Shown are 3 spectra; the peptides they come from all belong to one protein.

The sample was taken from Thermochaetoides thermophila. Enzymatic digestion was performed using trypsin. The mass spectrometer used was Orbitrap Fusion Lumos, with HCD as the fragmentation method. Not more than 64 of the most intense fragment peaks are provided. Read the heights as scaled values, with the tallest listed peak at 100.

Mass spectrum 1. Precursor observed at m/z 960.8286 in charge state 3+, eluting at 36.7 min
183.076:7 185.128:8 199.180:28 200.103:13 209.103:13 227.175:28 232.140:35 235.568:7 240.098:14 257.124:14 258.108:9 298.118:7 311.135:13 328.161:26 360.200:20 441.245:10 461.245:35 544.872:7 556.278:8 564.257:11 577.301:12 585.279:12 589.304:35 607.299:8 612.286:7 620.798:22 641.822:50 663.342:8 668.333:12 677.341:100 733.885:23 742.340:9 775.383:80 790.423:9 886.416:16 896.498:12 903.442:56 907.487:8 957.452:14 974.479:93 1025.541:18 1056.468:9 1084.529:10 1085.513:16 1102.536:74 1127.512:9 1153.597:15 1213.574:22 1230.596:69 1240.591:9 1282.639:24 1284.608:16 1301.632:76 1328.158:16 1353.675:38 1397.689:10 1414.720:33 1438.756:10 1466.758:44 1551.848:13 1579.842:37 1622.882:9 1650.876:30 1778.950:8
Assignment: LLEQQQREQEALLAQQAQWQTQGR
Reliability: confident, 99%
Next best: -
Annotated peaks:
* 185.128 = internal-AL
* 199.180 = a2
* 200.103 = internal-AQ
* 227.175 = b2
* 232.140 = y2
* 240.098 = internal-EQ-H2O
* 257.124 = internal-QQ
* 258.108 = internal-EQ
* 328.161 = internal-AQQ
* 360.200 = y3
* 441.245 = internal-LAQQ
* 461.245 = y4
* 577.301 = b9++
* 589.304 = y5
* 641.822 = b10++
* 668.333 = b11-H2O++
* 677.341 = b11++
* 733.885 = b12++
* 775.383 = y6
* 790.423 = b13++
* 886.416 = y7-NH3
* 896.498 = b7
* 903.442 = y7
* 957.452 = y8-NH3
* 974.479 = y8
* 1025.541 = b8
* 1084.529 = y9-H2O
* 1085.513 = y9-NH3
* 1102.536 = y9
* 1153.597 = b9
* 1213.574 = y10-NH3
* 1230.596 = y10
* 1282.639 = b10
* 1284.608 = y11-NH3
* 1301.632 = y11
* 1353.675 = b11
* 1397.689 = y12-NH3
* 1414.720 = y12
* 1438.756 = a12
* 1466.758 = b12
* 1551.848 = a13
* 1579.842 = b13
* 1622.882 = a14
* 1650.876 = b14
* 1778.950 = b15

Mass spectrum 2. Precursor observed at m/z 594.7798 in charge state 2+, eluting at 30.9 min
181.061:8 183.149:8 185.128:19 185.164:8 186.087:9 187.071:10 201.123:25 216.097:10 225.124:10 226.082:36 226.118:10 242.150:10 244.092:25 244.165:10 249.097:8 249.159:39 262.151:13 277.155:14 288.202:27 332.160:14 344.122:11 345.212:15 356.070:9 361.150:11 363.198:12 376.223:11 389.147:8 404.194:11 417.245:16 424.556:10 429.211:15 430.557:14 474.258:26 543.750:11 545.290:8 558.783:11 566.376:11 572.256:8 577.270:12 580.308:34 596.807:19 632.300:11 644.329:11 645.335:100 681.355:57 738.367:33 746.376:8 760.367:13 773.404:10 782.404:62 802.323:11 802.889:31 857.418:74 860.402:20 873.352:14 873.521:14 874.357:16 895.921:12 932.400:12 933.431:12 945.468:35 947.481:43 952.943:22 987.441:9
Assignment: ENYTTYELR
Reliability: confident, 99%
Next best: -
Annotated peaks:
* 216.097 = a2
* 226.082 = b2-H2O
* 244.092 = b2
* 288.202 = y2
* 389.147 = b3-H2O
* 417.245 = y3
* 580.308 = y4
* 681.355 = y5
* 782.404 = y6
* 945.468 = y7

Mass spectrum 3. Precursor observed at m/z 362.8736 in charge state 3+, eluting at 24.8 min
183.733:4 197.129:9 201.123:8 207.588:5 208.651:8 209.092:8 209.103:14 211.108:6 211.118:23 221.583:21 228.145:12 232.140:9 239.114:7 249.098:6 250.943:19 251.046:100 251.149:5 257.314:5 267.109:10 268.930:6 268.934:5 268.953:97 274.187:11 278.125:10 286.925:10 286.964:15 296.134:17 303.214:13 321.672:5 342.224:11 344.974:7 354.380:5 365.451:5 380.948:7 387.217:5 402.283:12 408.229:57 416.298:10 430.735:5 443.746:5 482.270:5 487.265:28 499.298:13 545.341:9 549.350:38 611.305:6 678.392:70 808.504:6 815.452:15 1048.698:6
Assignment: LSAHEFKVR
Reliability: confident, 99%
Next best: -
Annotated peaks:
* 201.123 = b2
* 274.187 = y2
* 278.125 = internal-SAH-H2O
* 296.134 = internal-SAH
* 402.283 = y3
* 408.229 = y6++
* 443.746 = y7++
* 487.265 = y8++
* 549.350 = y4
* 678.392 = y5
* 815.452 = y6

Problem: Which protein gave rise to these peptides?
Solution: Uncharacterized protein (CTHT_0011900, G0S106, Chaetomium thermophilum).

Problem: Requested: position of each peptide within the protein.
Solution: LLEQQQREQEALLAQQAQWQTQGR (356-379), ENYTTYELR (847-855), LSAHEFKVR (1009-1017).

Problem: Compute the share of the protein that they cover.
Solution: Residue count: 42 covered of 1050 total (4%).